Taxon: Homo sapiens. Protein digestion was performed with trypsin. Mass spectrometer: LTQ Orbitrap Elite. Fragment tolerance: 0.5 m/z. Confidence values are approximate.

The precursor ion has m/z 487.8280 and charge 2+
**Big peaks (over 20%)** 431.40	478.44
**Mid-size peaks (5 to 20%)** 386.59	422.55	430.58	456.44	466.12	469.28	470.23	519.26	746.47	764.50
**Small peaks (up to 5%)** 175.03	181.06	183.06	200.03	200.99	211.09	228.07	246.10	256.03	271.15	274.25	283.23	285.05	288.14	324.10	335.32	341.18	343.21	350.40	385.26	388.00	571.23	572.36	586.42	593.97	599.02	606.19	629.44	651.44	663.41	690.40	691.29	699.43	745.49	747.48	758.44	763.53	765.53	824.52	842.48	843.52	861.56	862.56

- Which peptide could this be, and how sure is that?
  IPLK[Label:2H(4)]PSPSK[Label:2H(4)]
Conf.: 99%
Other possibilities: none

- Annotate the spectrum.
  519.26 (y5) | 651.44 (y6) | 764.50 (y7) | 861.56 (y8) | 431.40 (y8²⁺) | 211.09 (b2) | 456.44 (b4) | 824.52 (b8) | 746.47 (y7-H2O) | 422.55 (y8-H2O²⁺) | 183.06 (a2) | 478.44 (parent-H2O²⁺) | 765.53 (y7+i) | 862.56 (y8+i)

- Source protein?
  Phosphatidylinositol 4-phosphate 5-kinase type-1 alpha (PIP5K1A, Q99755), residues 453 to 461 (not unique: other genes encoding it, 1).

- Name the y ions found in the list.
  y5, y6, y7 and y8.

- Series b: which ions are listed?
  b2, b4 and b8.

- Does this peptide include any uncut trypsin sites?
  None.